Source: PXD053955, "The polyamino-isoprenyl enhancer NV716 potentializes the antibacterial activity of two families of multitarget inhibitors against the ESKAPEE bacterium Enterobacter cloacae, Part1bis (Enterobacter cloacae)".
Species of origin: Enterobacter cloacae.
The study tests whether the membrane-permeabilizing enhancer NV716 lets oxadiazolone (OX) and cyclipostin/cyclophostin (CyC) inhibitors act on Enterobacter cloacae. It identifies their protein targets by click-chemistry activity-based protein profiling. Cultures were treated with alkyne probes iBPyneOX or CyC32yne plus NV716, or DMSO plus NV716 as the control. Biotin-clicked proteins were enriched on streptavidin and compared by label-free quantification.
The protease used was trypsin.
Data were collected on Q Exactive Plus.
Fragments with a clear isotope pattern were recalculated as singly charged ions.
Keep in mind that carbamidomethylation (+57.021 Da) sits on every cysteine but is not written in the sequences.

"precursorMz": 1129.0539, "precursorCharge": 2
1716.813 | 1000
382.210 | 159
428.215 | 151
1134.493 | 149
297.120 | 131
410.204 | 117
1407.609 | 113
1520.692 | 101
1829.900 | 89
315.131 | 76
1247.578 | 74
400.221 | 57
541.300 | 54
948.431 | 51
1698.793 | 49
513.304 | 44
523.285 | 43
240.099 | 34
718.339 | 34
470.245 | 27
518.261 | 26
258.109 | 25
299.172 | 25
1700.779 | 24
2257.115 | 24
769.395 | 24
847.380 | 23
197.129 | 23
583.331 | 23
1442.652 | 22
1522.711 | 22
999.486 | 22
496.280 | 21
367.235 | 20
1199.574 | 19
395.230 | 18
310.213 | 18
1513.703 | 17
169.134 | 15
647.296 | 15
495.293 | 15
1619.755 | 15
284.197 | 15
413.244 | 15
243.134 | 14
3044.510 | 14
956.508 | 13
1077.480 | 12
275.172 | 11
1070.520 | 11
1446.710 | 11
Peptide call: EQGLIPVLCIGETEAENEAGK (almost certain)
Modifications: only the fixed ones | Molecular formula: C95H157N25O36S | Error: -0.5 ppm | Observed mass: 2256.093 Da | Order not fixed by the main ion series: E1-Q2, N17-E18, A19-K21
Annotation:
| m/z | ion |
|---|---|
| 275.172 | y3 |
| 518.261 | y5 |
| 647.296 | y6 |
| 718.339 | y7 |
| 847.380 | y8 |
| 948.431 | y9 |
| 1077.480 | y10 |
| 1134.493 | y11 |
| 1247.578 | y12 |
| 1407.609 | y13 |
| 1520.692 | y14 |
| 1619.755 | y15 |
| 1716.813 | y16 |
| 1829.900 | y17 |
| 258.109 | b2 |
| 315.131 | b3 |
| 428.215 | b4 |
| 541.300 | b5 |
| 1698.793 | y16-18 |
| 240.099 | b2-18 |
| 297.120 | b3-18 |
| 410.204 | b4-18 |
| 523.285 | b5-18 |
| 400.221 | a4 |
| 513.304 | a5 |
| 2257.115 | p |
| 169.134 | int PV-28 |
| 197.129 | int PV |
| 284.197 | int GLI |
| 299.172 | int QGL |
| 310.213 | int IPV |
| 470.245 | int PVLC |
| 583.331 | int PVLCI |